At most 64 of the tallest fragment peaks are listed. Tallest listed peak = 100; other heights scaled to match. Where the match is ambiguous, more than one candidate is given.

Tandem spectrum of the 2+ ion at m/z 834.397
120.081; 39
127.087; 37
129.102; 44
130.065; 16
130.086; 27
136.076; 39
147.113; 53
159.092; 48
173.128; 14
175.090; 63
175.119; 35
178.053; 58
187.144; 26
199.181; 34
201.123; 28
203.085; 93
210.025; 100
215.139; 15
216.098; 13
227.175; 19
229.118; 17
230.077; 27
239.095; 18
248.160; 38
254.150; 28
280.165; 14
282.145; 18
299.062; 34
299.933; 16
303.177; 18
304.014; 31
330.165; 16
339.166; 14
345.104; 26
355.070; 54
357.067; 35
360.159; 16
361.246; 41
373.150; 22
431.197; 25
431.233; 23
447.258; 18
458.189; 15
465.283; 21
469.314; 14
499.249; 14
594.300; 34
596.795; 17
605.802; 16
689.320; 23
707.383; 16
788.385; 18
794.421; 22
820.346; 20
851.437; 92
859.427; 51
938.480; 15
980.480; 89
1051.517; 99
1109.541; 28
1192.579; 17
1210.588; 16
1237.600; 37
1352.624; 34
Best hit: AMLDWAEGSLYQQR
Confidence in the match: 99%
Modifications: none
Formula: C73H110N20O23S
Explained intensity: 39%
Cleavages seen: 12 of 13
Protein match: NACHT, LRR and PYD domains-containing protein 14 (NLRP14, Q86W24)
Protein positions: 196-209
Neutral mass: 1666.779 Da
Assigned peaks: 136.076 is immonium Y, 159.092 is immonium W, 175.090 is a2, 175.119 is y1, 203.085 is b2, 303.177 is y2, 360.159 is MLD internal, 373.150 is DWA internal, 431.197 is b4, 431.233 is y3, 594.300 is y4, 707.383 is y5, 794.421 is y6, 851.437 is y7, 980.480 is y8, 1051.517 is y9, 1237.600 is y10, 1352.624 is y11

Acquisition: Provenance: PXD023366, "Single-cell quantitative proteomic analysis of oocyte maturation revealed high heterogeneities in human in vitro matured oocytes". Species: Homo sapiens. Sample conditions: material: oocyte (single cell); time: metaphase II; treatment: in vitro maturation. Digestion of the proteins employed trypsin. Mass spectrometer Q Exactive HF, fragmentation HCD.